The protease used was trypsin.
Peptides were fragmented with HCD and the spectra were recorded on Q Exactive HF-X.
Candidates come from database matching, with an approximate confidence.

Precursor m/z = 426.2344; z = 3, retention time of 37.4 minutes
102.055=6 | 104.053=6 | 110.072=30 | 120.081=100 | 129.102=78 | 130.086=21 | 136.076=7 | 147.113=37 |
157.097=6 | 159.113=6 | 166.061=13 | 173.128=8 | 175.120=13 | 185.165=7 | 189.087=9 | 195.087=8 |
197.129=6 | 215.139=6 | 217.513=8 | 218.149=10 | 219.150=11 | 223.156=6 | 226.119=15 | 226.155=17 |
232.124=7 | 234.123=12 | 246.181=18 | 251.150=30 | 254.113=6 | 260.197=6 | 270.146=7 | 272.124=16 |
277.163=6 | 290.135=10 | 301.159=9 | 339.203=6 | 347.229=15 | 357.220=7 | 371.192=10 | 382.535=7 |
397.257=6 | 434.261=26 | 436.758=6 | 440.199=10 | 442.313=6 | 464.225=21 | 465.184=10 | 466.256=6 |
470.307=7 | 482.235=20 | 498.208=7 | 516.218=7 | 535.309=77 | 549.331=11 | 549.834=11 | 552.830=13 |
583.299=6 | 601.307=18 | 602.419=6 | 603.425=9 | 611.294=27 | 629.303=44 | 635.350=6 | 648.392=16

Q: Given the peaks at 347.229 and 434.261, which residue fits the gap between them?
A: It works out to 87.032, which fits serine (S) (residue mass 87.032).

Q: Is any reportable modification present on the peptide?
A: No, none to report.

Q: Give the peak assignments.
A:
| m/z | ion |
|---|---|
| 147.113 | y(1) |
| 246.181 | y(2) |
| 347.229 | y(3) |
| 434.261 | y(4) |
| 535.309 | y(5) |
| 648.392 | y(6) |
| 251.150 | b(2) |
| 482.235 | b(5) |
| 629.303 | b(6) |
| 129.102 | y(1)-H2O |
| 130.086 | y(1)-NH3 |
| 464.225 | b(5)-H2O |
| 611.294 | b(6)-H2O |
| 223.156 | a(2) |
| 601.307 | a(6) |
| 189.087 | TS internal |
| 195.087 | HG internal |
| 197.129 | LT-H2O internal |
| 215.139 | LT internal |
| 272.124 | TST-H2O internal |
| 290.135 | TST internal |
| 110.072 | immonium H |
| 120.081 | immonium F |

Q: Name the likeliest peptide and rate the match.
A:
1. IHGSSFLTSTVK	firm

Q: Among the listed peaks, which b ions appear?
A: b2, b5 and b6.

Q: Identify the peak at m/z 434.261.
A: Identity of m/z 434.261: y(4) - the last 4 residues (STVK), charge 1+.